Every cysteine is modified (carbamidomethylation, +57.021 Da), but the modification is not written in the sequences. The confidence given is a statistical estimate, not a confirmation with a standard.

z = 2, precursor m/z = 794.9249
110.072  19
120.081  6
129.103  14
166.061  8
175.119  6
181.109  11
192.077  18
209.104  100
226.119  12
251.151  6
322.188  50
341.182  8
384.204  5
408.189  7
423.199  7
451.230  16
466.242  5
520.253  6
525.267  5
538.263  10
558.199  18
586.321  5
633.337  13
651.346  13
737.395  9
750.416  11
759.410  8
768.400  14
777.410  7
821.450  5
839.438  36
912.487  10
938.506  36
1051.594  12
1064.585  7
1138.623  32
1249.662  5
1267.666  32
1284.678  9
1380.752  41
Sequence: AHLESLVASRPSPQP - almost certain
PTMs: none
Chemical formula: C69H113N21O22
Monoisotopic mass: 1587.8369 Da
Precursor error: -1.0 ppm
From protein: Tensin-1 (TNS1, Q9HBL0)
Residues whose order the peaks leave open: S9-R10, P11-S12, P13-Q14
Explained peaks: y3 = 341.18 | y5 = 525.27 | y7 = 768.40 | y8 = 839.44 | y9 = 938.51 | y10 = 1051.59 | y11 = 1138.62 | y12 = 1267.67 | y13 = 1380.75 | y14(2+) = 759.41 | b2 = 209.10 | b3 = 322.19 | b4 = 451.23 | b5 = 538.26 | b6 = 651.35 | b7 = 750.42 | b8 = 821.45 | b10 = 1064.59 | b14(2+) = 737.40 | y2-H2O = 226.12 | y12-H2O = 1249.66 | b5-H2O = 520.25 | b6-H2O = 633.34 | a2 = 181.11 | internal HL = 251.15 | immonium H = 110.07

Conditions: Sample origin: Homo sapiens. Experimental condition: material: kidney tissue; method: LC-MS/MS, Q Exactive HF. These are HCD spectra.